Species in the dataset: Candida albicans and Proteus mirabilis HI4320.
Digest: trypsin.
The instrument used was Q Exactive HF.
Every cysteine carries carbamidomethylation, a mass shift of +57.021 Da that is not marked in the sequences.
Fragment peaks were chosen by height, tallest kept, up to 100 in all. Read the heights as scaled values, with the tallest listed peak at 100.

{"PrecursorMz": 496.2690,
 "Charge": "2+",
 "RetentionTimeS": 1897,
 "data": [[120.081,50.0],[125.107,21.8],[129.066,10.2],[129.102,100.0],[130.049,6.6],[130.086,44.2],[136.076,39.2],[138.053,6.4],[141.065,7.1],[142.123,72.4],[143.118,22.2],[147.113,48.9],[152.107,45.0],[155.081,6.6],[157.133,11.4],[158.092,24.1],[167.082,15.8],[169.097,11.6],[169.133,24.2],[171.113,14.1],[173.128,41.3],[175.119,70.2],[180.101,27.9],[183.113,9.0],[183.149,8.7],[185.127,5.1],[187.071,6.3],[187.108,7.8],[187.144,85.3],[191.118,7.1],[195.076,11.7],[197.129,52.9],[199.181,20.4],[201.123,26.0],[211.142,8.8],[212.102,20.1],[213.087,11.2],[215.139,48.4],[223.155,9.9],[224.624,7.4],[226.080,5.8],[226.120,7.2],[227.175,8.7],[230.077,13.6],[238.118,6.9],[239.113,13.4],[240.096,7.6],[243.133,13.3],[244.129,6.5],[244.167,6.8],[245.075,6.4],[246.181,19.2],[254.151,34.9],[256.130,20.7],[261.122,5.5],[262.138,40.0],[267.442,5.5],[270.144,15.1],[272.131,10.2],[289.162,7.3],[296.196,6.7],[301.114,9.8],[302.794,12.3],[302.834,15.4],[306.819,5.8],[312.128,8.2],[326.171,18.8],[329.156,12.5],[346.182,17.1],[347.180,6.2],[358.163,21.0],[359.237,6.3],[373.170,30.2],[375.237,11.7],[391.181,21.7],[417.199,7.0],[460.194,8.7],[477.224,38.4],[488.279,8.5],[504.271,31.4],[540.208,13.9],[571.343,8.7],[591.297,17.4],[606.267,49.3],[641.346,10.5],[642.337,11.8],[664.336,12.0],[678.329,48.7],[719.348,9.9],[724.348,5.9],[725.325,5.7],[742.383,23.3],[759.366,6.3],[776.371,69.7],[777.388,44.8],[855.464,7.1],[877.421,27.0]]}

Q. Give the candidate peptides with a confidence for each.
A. LTVSSIEDK
Match probability: 99%

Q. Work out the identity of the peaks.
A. 129.10 -> y_1-H2O, 130.09 -> y_1-NH3, 147.11 -> y_1, 187.14 -> a_2, 197.13 -> b_2-H2O, 215.14 -> b_2, 244.13 -> y_2-H2O, 262.14 -> y_2, 296.20 -> b_3-H2O, 358.16 -> int IED, 373.17 -> y_3-H2O, 391.18 -> y_3, 417.20 -> int SSIE, 504.27 -> y_4, 591.30 -> y_5, 678.33 -> y_6, 777.39 -> y_7
Probably co-isolated: LTGIEMGNR (2+), giving 175.12 -> y_1, 289.16 -> y_2, 346.18 -> y_3, 477.22 -> y_4, 606.27 -> y_5, 719.35 -> y_6, 776.37 -> y_7, 877.42 -> y_8